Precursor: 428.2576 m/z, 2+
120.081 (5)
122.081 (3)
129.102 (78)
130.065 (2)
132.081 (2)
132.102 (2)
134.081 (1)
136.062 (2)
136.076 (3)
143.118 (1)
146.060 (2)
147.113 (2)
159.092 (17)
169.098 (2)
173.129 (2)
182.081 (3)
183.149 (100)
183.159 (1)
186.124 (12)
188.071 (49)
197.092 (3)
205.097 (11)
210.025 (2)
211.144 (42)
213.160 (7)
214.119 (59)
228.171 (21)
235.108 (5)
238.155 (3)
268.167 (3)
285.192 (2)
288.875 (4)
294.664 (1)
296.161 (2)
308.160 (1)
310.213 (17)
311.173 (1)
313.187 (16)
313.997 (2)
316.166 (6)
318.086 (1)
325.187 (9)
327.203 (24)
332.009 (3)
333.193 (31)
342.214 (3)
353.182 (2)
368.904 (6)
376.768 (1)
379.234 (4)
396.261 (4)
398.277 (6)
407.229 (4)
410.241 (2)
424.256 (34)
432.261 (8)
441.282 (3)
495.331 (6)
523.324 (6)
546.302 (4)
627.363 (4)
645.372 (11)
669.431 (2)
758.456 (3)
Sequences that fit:
- PIVNVKW (prob. 0.99)
Modifications: none
Elemental formula: C42H66N10O9
Explained intensity: 66%
Cleavages seen: 6 of 6
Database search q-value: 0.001
Protein: Ubiquitin carboxyl-terminal hydrolase 14 (usp-14, Q17361)
Residues: 2-8
Protein's organism: Caenorhabditis elegans
Fragment matches:
205.097  y1
333.193  y2
432.261  y3
546.302  y4
645.372  y5
758.456  y6
211.144  b2
310.213  b3
424.256  b4
523.324  b5
316.166  y2-17
407.229  b4-17
183.149  a2
396.261  a4
495.331  a5
186.124  VN-28 internal
213.160  IV internal
214.119  VN internal
228.171  VK internal
313.187  VNV internal
327.203  IVN internal
342.214  NVK internal
441.282  VNVK internal
159.092  Imm-W

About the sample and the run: Species: Caenorhabditis elegans. The sample: strain: syp-4::ha(ie29); gfp::cosa-1(meIs8); genotype: HA-tagged SYP-4, GFP-tagged COSA-1; material: meiotic nuclei from germline; time: young adult (48 hours after L1); medium: peptone-enriched nematode growth medium with E. coli OP50; treatment: bait: anti-HA antibody (SYP-4::HA); extract: anti-HA immunoprecipitation, in-gel digestion. The peptides come from proteins digested with chymotrypsin.